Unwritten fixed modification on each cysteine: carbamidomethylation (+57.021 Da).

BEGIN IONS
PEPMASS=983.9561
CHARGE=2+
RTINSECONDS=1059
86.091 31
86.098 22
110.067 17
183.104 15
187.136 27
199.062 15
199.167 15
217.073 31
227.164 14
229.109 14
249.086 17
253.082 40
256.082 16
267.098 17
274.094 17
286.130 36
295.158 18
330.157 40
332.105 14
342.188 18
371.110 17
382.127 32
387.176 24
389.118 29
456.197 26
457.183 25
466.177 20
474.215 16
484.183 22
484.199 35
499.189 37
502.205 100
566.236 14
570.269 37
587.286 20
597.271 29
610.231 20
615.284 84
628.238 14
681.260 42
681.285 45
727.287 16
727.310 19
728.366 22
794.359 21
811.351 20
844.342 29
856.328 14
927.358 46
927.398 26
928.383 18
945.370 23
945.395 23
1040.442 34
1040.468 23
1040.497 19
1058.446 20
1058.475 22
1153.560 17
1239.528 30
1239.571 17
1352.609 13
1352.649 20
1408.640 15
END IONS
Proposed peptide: LGDTDLIAEVEHDYTIY (secure)
Chemical formula: C88H131N19O32
Theoretical neutral mass: 1965.9208 Da
Backbone bonds with an ion: 9 of 16
Observed mass: 1965.898 Da
Specificity: one end was not made by the enzyme
Fragment assignments:
  295.158 y2
  811.351 y6
  1239.571 y10
  1352.649 y11
  927.398 y16(2+)
  286.130 b3
  387.176 b4
  502.205 b5
  615.284 b6
  728.366 b7
  1408.640 b13
  484.199 b5-H2O
  597.271 b6-H2O
  86.091 a1
  474.215 a5
  587.286 a6
  256.082 int. GDT-H2O
  274.094 int. GDT
  330.157 int. TDL
  332.105 int. DTD
  382.127 int. EHD
  389.118 int. GDTD
  86.098 L/I immonium
  110.067 H immonium

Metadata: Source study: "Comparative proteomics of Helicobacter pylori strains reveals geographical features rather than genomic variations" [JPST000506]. The sample: organism: Helicobacter pylori. Proteins were digested with trypsin.